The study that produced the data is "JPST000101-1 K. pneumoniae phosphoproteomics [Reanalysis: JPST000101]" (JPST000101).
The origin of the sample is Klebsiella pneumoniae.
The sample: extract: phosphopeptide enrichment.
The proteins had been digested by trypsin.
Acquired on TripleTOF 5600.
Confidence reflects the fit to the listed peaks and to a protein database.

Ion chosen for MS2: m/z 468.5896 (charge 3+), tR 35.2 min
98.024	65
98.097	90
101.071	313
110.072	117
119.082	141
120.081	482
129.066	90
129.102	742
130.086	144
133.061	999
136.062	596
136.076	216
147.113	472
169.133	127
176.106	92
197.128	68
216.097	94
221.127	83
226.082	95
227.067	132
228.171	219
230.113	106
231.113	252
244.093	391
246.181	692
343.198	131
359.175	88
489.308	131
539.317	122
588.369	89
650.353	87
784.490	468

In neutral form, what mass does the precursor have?
1402.747 Da, i.e. (m/z − 1.00728) × 3.

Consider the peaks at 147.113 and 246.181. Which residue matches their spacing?
The interval measures 99.068 and matches valine (V), residue mass 99.068.

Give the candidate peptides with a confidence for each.
DQFTQPVVKDVK (0.99)

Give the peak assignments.
147.113	y1
246.181	y2
489.308	y4
588.369	y5
784.490	y7
244.093	b2
129.102	y1-H2O
130.086	y1-NH3
228.171	y2-H2O
343.198	y3-H2O
226.082	b2-H2O
227.067	b2-NH3
216.097	a2
169.133	int(PV-CO)
197.128	int(PV)
230.113	int(TQ)
539.317	int(PVVKD)
101.071	imm(Q)
120.081	imm(F)

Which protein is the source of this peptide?
Osmotically inducible lipoprotein E (NCTC13465_02114, A0A2X3H720), residues 29 to 40 (other genes whose proteins hold it: 5).